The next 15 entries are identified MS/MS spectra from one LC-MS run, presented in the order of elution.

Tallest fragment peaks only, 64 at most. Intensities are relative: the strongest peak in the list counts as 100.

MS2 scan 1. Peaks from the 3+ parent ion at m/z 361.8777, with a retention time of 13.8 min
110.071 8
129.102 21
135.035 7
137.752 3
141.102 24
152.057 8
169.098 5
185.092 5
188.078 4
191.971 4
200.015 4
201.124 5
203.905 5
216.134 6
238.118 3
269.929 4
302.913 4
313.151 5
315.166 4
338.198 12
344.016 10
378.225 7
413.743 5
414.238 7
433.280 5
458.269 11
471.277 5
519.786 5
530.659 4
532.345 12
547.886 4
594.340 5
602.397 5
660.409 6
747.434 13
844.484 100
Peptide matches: {"APAPSQVKSKA": 0.99}
Precursor error: +2.6 ppm | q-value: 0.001 | From protein: CCAAT/enhancer-binding protein beta (CEBPB, P17676) | Measured neutral mass: 1082.611 Da
Fragment assignments:
141.102  a2
169.098  b2
185.092  int PS
201.124  y2-NH3
216.134  int KS
313.151  int PSQ
315.166  int SQV
338.198  y10(3+)
413.743  y8-H2O(2+)
414.238  y8-NH3(2+)
433.280  y4
458.269  y9(2+)
532.345  y5
660.409  y6
747.434  y7
844.484  y8

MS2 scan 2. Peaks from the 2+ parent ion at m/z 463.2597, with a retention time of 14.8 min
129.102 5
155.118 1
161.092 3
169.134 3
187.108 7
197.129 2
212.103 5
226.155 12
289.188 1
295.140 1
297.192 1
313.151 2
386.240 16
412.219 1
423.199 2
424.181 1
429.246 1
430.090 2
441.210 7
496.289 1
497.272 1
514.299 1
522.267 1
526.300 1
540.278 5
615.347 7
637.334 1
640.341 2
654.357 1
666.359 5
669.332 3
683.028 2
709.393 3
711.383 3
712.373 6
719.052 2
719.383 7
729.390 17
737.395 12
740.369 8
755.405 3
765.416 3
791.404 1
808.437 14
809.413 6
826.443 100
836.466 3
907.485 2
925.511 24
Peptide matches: {"VPNTQPKAA": 0.99}
Precursor error: +2.1 ppm | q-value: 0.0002 | From protein: Melanoma-associated antigen D1 (MAGED1, Q9Y5V3) | Measured neutral mass: 924.505 Da
Fragment assignments:
161.092  y2
169.134  a2
197.129  b2
212.103  int PN
226.155  int PK
289.188  y3
295.140  int PNT-H2O
297.192  int PKA
313.151  int PNT
386.240  y4
412.219  b4
441.210  int PNTQ
497.272  y5-NH3
514.299  y5
522.267  b5-H2O
540.278  b5
615.347  y6
637.334  b6
666.359  int PNTQPK
711.383  y7-H2O
729.390  y7
808.437  y8-H2O
809.413  y8-NH3
826.443  y8
836.466  b8
925.511  prec

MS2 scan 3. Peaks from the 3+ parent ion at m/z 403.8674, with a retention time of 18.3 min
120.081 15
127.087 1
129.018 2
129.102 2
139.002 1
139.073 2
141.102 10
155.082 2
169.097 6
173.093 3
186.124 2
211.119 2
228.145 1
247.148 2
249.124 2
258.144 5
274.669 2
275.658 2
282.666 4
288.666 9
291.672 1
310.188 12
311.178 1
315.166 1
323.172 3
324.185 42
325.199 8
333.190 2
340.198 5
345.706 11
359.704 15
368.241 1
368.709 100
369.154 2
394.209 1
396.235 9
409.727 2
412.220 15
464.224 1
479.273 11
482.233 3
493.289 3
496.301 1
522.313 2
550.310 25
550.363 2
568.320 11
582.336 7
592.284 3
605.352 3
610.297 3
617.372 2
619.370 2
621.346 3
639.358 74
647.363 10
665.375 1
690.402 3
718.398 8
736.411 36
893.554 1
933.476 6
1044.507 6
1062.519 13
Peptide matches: {"FEDNSNKRTV": 0.90}
Precursor error: +1.5 ppm | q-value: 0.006 | From protein: Dual specificity tyrosine-phosphorylation-regulated kinase 2 (DYRK2, Q92630) | Measured neutral mass: 1208.580 Da
Fragment assignments:
120.081  imm(F)
249.124  a2
409.727  y7(2+)
617.372  y5
933.476  y8
1044.507  y9-H2O
1062.519  y9
Likely interfering peptide: APARPGPAA, charge 2, m/z 404.23; its peaks: b2 169.097, y3 258.144, y4 315.166, b4 396.235, y5 412.220, b5 493.289, b6 550.310, y6 568.320, y7 639.358, b7 647.363, b8 718.398, y8 736.411

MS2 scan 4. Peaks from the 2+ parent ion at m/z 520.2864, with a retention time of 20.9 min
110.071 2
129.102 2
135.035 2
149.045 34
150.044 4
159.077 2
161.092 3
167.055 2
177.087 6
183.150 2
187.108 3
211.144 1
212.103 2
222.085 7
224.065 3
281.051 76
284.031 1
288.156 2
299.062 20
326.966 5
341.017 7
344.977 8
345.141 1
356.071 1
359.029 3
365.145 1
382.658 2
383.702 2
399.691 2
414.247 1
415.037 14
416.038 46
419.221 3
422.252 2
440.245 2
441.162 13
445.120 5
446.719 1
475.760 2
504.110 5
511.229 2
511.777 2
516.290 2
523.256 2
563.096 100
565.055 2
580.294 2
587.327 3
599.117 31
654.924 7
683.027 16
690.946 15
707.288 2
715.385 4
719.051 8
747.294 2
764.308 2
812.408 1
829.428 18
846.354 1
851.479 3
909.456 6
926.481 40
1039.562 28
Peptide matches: {"LPNQARAQAA": 0.90}
Precursor error: +1.2 ppm | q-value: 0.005 | From protein: Polypyrimidine tract-binding protein 3 (PTBP3, O95758) | Measured neutral mass: 1038.558 Da
Fragment assignments:
161.092  y2
183.150  a2
211.144  b2
440.245  b8(2+)
475.760  b9(2+)
511.777  prec-NH3(2+)
516.290  y5
587.327  y6
715.385  y7
812.408  y8-NH3
829.428  y8
909.456  y9-NH3
926.481  y9
1039.562  prec

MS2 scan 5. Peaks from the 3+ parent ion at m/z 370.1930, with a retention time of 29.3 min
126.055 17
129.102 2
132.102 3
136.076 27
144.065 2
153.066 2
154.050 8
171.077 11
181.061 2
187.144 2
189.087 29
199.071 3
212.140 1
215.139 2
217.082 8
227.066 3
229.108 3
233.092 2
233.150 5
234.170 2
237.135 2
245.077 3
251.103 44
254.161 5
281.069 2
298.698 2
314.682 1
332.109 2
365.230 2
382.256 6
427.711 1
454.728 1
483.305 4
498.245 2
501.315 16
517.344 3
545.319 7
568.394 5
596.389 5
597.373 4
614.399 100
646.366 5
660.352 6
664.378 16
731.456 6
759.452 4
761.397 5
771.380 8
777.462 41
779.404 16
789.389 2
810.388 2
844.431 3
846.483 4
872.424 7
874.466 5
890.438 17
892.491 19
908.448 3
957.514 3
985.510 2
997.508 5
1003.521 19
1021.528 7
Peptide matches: {"SEDYPRKTI": 0.99}
Precursor error: +1.0 ppm | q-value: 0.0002 | From protein: Desmoglein-2 (DSG2, Q14126) | Measured neutral mass: 1107.557 Da
Fragment assignments:
132.102  y1
136.076  imm(Y)
189.087  a2
199.071  b2-H2O
215.139  y2-H2O
217.082  b2
227.066  int ED-H2O
233.150  y2
245.077  int ED
254.161  int PR
298.698  y5-H2O(2+)
332.109  b3
382.256  int PRK
483.305  int PRKT
517.344  y4
545.319  int YPRK
596.389  y5-H2O
597.373  y5-NH3
614.399  y5
759.452  y6-H2O
777.462  y6
892.491  y7
1003.521  y8-H2O
1021.528  y8

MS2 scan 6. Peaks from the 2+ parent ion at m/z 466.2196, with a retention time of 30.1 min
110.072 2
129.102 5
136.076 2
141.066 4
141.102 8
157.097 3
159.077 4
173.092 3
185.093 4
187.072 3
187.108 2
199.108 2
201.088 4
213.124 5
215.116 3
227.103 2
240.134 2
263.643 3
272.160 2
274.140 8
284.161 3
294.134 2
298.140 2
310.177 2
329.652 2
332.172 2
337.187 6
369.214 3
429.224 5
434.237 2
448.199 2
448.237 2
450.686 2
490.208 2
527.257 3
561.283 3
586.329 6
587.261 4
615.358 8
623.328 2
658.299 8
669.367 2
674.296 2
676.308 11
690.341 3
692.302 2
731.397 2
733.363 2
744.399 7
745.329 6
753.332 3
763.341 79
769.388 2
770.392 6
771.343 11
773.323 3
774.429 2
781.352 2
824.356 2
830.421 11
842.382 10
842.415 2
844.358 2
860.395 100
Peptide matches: {"APSDRMPSA": 0.99}
Precursor error: +1.9 ppm | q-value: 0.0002 | From protein: Kinesin-like protein KIF1C (KIF1C, O43896) | Measured neutral mass: 930.425 Da
Fragment assignments:
141.102  a2
157.097  int PS-CO
159.077  y2-H2O
185.093  int PS
274.140  y3
329.652  b6(2+)
490.208  int SDRM
527.257  b5
561.283  y5
587.261  int PSDRM
658.299  b6
676.308  y6
745.329  y7-H2O
763.341  y7
842.382  b8
860.395  y8

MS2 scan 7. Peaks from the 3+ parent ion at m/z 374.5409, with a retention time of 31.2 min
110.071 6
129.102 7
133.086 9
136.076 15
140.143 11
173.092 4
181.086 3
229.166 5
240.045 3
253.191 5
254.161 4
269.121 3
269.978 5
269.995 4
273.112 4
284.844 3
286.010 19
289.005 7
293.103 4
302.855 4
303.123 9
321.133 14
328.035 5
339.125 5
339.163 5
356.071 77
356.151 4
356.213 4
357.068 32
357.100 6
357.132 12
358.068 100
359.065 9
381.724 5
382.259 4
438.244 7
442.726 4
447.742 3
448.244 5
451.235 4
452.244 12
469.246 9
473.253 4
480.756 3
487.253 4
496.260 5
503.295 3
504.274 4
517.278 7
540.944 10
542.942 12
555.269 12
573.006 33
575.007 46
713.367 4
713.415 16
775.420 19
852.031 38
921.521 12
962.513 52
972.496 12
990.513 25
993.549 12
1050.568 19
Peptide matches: {"AERVYRQSI": 0.99}
Precursor error: +1.7 ppm | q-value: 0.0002 | From protein: Proline-serine-threonine phosphatase-interacting protein 1 (PSTPIP1, O43586) | Measured neutral mass: 1120.601 Da
Fragment assignments:
136.076  imm(Y)
173.092  a2
438.244  b4-H2O
452.244  b7(2+)
503.295  y4
517.278  y8-NH3(2+)
775.420  b6
921.521  y7
962.513  a8
972.496  b8-H2O
990.513  b8
1050.568  y8

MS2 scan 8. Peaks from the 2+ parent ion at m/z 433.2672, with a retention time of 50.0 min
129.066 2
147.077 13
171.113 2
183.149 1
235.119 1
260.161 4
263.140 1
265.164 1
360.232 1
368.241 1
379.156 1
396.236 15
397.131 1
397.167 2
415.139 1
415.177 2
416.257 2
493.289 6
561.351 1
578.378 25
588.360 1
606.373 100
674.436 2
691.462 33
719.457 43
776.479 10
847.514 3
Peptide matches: {"RPAAPLIGA": 0.99}
Precursor error: +2.0 ppm | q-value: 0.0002 | From protein: Cyclin-dependent kinase inhibitor 1B (CDKN1B, P46527) | Measured neutral mass: 864.520 Da
Fragment assignments:
129.066  y2-H2O
147.077  y2
171.113  int IG
260.161  y3
360.232  b7(2+)
368.241  a4
396.236  b4
493.289  b5
578.378  a6
588.360  b6-H2O
606.373  b6
691.462  a7
719.457  b7
776.479  b8

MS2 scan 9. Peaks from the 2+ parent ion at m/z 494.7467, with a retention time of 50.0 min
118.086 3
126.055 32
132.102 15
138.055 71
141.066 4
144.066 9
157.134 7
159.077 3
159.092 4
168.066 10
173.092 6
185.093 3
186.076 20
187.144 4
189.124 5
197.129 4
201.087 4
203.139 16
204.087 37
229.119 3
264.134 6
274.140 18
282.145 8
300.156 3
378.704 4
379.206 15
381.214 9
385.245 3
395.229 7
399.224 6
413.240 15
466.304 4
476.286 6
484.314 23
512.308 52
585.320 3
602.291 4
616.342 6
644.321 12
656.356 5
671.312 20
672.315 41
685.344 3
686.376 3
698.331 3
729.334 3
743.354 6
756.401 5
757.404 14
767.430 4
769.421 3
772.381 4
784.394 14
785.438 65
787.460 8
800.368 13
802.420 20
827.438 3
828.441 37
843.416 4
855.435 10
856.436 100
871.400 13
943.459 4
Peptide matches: {"GEWERAAAV": 0.90}
Precursor error: +1.5 ppm | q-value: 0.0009 | From protein: GATOR2 complex protein MIOS (MIOS, Q9NXC5) | Measured neutral mass: 987.479 Da
Fragment assignments:
118.086  y1
159.077  a2
159.092  imm(W)
189.124  y2
616.342  y6
729.334  b6
800.368  b7
802.420  y7
843.416  a8
871.400  b8

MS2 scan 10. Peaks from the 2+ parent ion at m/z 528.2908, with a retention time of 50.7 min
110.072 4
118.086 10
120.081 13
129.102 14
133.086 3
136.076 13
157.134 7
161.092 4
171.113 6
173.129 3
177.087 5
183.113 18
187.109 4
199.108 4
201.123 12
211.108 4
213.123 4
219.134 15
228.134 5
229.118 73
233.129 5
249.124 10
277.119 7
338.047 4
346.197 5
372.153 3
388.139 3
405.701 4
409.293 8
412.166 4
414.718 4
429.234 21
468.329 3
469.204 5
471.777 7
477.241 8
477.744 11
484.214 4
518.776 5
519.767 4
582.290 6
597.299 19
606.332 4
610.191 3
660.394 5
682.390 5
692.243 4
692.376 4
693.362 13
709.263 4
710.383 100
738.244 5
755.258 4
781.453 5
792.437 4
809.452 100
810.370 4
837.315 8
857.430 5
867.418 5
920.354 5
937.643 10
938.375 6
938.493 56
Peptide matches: {"KPNEGAIVEV": 0.90}
Precursor error: +1.1 ppm | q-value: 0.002 | From protein: Peptidyl-prolyl cis-trans isomerase FKBP4 (FKBP4, Q02790) | Measured neutral mass: 1054.567 Da
Fragment assignments:
118.086  y1
229.118  y2-H2O
346.197  y3
372.153  int NEGA
469.204  int PNEGA
582.290  int PNEGAI
597.299  b6
682.390  a7
692.376  b7-H2O
693.362  b7-NH3
710.383  b7
781.453  a8
809.452  b8
938.493  b9

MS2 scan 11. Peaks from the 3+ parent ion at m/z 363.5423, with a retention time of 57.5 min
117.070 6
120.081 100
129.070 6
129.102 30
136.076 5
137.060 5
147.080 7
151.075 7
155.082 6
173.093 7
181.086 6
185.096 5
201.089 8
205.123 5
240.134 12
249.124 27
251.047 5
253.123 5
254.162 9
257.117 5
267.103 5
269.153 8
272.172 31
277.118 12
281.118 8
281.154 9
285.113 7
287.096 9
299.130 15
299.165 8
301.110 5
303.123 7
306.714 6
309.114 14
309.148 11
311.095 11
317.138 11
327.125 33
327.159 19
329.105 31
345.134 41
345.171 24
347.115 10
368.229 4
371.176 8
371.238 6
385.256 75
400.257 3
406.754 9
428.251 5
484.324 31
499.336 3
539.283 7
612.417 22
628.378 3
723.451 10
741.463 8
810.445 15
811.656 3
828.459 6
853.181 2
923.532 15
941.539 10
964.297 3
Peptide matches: {"FEAEKVPRI": 0.99}
Precursor error: +2.3 ppm | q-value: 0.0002 | From protein: Peptidyl-prolyl cis-trans isomerase-like 4 (PPIL4, Q8WUA2) | Measured neutral mass: 1087.605 Da
Fragment assignments:
120.081  imm(F)
249.124  a2
277.118  b2
306.714  y5(2+)
368.229  y3-NH3
371.238  y6(2+)
385.256  y3
406.754  y7(2+)
428.251  int AEKV
484.324  y4
612.417  y5
723.451  y6-H2O
741.463  y6
923.532  y8-H2O
941.539  y8

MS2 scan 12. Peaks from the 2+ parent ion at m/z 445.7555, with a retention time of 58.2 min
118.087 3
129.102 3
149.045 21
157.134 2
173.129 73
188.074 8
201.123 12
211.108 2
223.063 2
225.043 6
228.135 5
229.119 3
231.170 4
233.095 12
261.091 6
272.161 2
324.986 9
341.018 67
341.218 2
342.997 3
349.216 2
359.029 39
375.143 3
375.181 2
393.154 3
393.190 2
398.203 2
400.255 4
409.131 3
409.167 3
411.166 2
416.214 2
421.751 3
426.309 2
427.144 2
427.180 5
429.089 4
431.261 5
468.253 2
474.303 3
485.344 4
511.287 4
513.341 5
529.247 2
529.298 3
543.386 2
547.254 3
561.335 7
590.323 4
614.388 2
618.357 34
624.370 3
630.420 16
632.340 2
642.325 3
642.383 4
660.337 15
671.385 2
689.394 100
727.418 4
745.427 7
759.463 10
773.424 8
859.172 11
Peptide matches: {"MESKALLV": 0.90}
Precursor error: +2.4 ppm | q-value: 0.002 | From protein: Lipoprotein lipase (LPL, P06858) | Measured neutral mass: 889.496 Da
Fragment assignments:
118.087  y1
231.170  y2
233.095  a2
261.091  b2
529.247  b5-H2O
543.386  y5
547.254  b5
630.420  y6
632.340  a6
642.325  b6-H2O
660.337  b6
745.427  a7
759.463  y7
773.424  b7

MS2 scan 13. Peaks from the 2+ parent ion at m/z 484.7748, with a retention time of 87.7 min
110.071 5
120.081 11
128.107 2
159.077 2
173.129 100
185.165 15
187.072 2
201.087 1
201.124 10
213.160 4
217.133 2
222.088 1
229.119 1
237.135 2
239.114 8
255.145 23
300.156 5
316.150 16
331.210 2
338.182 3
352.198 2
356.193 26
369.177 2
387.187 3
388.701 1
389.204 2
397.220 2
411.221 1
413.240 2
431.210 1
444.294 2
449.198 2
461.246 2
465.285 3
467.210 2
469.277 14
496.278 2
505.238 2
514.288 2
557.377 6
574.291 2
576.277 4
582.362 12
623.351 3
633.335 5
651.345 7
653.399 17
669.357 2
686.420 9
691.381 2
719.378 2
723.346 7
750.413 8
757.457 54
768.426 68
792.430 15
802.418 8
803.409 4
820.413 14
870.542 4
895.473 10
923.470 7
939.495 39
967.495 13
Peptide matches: {"SLDALITHV": 0.99}
Precursor error: +1.2 ppm | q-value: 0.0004 | Measured neutral mass: 967.535 Da
Fragment assignments:
110.071  imm(H)
159.077  int DA-CO
173.129  a2
187.072  int DA
201.124  b2
229.119  int LD
237.135  y2-H2O
239.114  int TH
255.145  y2
300.156  int LDA
316.150  b3
338.182  y3-H2O
352.198  int ITH
356.193  y3
369.177  b4-H2O
387.187  b4
413.240  int LDAL
465.285  int LITH
469.277  y4
582.362  y5
653.399  y6
750.413  y7-H2O
768.426  y7

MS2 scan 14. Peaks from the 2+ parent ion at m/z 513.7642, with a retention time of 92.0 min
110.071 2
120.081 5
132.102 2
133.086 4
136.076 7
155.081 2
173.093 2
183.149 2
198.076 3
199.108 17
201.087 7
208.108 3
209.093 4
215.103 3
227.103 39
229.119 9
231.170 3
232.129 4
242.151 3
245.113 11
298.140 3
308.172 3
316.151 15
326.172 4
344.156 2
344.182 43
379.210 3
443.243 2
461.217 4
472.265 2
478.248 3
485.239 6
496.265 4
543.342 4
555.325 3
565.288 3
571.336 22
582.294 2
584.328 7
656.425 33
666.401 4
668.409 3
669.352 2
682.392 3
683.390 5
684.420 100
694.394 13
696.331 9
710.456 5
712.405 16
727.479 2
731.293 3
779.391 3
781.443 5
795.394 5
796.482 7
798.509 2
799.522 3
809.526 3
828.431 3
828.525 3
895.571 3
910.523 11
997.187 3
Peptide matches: {"GLHAWMVNV": 0.90}
Precursor error: +2.1 ppm | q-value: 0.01 | From protein: B box and SPRY domain-containing protein (BSPRY, Q5W0U4) | Measured neutral mass: 1025.514 Da
Fragment assignments:
110.071  imm(H)
215.103  y2-NH3
232.129  y2
308.172  b3
379.210  b4
565.288  b5
696.331  b6
795.394  b7

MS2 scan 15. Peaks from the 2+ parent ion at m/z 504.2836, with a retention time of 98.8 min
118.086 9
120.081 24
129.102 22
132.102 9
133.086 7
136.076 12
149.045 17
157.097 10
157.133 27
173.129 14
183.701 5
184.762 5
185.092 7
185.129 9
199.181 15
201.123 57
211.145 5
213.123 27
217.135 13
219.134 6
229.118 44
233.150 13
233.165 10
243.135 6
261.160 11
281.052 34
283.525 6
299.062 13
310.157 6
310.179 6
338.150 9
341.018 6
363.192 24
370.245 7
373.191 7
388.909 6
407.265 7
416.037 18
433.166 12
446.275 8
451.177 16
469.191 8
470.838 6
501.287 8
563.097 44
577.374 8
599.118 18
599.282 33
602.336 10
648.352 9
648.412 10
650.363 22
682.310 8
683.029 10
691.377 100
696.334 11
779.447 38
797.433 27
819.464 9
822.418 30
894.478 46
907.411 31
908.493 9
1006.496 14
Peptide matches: {"VEMAGLKFI": 0.99}
Precursor error: +0.5 ppm | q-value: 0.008 | From protein: Dihydropyrimidine dehydrogenase [NADP(+)] (DPYD, Q12882) | Measured neutral mass: 1006.553 Da
Fragment assignments:
120.081  imm(F)
132.102  y1
201.123  a2
229.118  b2
261.160  y2-H2O
407.265  y3
577.374  y5
648.412  y6
779.447  y7
908.493  y8

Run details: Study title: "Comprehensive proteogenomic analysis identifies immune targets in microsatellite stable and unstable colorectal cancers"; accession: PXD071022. Sampled organism(s): Homo sapiens. Recorded for this sample: material: primary tumor tissue (large intestine); clinical group: mucinous adenocarcinoma; extract: HLA class I peptides (W6/32 immunoprecipitation). No protease was used to prepare these peptides. Analysis was carried out on Orbitrap Ascend.